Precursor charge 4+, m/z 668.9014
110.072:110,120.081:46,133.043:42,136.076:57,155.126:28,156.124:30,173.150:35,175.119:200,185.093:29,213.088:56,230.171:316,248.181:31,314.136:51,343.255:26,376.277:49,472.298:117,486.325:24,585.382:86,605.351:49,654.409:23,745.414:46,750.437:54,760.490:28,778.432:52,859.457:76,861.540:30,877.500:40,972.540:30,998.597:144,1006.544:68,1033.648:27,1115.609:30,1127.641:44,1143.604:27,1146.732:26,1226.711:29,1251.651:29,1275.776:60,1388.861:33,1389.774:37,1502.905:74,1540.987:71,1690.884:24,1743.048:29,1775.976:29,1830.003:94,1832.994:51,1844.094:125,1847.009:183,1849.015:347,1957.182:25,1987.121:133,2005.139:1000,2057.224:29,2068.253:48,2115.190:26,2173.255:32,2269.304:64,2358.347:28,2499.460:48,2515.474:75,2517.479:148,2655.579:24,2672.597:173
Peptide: [TMT6plex]-FLDK[TMT6plex]ALELNMLSLK[TMT6plex]GHR - fairly confident
Elemental formula: C113[13C]12H209N28[15N]3O30S
Theoretical neutral mass: 2671.5816 Da
Precursor mass error: -1.9 ppm
Share of listed intensity explained: 22%
Bond coverage: 7 of 16
Source protein: Phosphoserine aminotransferase (PSAT1, Q9Y617)
Location: 320-336
Precursor neutral mass: 2671.576 Da
Peak labels: H immonium (110.072) | F immonium (120.081) | y(1) (175.119) | cleaved tag (230.171) | b(3) (605.351) | b(5) (1033.648) | b(6) (1146.732) | b(7) (1275.776) | b(8) (1388.861) | b(9) (1502.905) | y(14) (2068.253) | prec (2672.597)

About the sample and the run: Sample source (organism): Homo sapiens. Sample details: strain: iPSC line with NKX2-1 GFP and SFTPC tdTomato reporters; material: iPSC-derived alveolar epithelial type 2 cells; genotype: doxycycline-inducible KRAS G12D in AAVS1; extract: whole proteome; tmt mix: doxycycline vs vehicle. Protease: trypsin. MS instrument: Q Exactive HF-X. Where isotope peaks gave a fragment's charge, it was converted to its singly charged m/z.